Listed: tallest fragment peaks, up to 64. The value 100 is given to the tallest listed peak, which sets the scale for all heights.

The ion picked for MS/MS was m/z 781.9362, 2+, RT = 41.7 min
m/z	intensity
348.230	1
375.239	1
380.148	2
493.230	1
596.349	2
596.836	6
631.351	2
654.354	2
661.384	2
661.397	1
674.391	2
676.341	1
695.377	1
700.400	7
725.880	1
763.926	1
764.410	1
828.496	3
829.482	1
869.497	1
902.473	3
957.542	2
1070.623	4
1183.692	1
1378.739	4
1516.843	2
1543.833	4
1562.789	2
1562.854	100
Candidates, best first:
#1 TN[Deamidated]YILQ[Deamidated]KPLDLSR - 0.50
#2 TNYILQ[Deamidated]KPLDLSR with an M+1 precursor - 0.15
A deamidated peptide is hard to tell from a heavier isotope of the unmodified one.
Interpreted peaks under the best match: {"375.239": "y3", "380.148": "b3", "493.230": "b4", "700.400": "y6", "828.496": "y7", "957.542": "y8", "1070.623": "y9", "1183.692": "y10", "1562.854": "precursor"}

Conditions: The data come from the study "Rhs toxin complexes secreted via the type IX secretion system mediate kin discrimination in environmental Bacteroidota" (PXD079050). The sample analysed here came from Chryseobacterium nematophagum. Sample details: material: culture supernatant (secreted proteins); genotype: wild type; time: overnight culture; extract: TCA precipitation. Proteolysis: trypsin. These spectra were measured on timsTOF HT.